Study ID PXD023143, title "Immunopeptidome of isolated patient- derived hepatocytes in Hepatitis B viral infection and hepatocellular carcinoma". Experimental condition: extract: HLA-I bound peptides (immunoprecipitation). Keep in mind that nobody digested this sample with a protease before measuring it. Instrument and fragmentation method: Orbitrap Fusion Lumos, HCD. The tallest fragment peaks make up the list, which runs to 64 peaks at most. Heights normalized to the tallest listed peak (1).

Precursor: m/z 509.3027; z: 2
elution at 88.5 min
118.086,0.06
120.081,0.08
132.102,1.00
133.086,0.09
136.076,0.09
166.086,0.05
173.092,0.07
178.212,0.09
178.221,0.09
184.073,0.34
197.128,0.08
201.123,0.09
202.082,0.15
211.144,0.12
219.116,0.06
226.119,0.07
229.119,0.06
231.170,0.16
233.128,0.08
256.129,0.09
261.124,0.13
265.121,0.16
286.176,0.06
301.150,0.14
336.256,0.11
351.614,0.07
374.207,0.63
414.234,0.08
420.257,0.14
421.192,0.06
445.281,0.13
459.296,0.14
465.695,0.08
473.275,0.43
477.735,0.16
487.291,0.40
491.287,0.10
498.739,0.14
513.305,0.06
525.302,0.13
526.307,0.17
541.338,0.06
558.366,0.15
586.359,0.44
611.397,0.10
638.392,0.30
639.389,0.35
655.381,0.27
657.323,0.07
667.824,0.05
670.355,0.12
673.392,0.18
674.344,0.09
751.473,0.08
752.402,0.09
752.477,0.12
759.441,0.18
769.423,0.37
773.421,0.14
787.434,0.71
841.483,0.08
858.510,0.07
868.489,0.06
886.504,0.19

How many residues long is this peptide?
9 amino acid residues.

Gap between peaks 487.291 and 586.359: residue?
The gap comes to 99.068. The residue that fits is valine (V), residue mass 99.068.

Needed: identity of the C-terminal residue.
Leucine or isoleucine, symbol L/I.

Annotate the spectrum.
132.102 y1, 231.170 y2, 211.144 b2, 374.207 b3, 487.291 b4, 586.359 b5, 673.392 b6, 787.434 b7, 886.504 b8, 414.234 y4-H2O, 513.305 y5-H2O, 655.381 b6-H2O, 769.423 b7-H2O, 868.489 b8-H2O, 459.296 a4, 558.366 a5, 759.441 a7, 858.510 a8, 184.073 int(SN-H2O), 202.082 int(SN), 233.128 int(PY-CO), 261.124 int(PY), 301.150 int(VSN), 473.275 int(PYLV), 136.076 immonium Y

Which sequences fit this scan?
LPYLVSNVI - 95%

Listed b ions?
b2, b3, b4, b5, b6, b7 and b8.

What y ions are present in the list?
y1 and y2.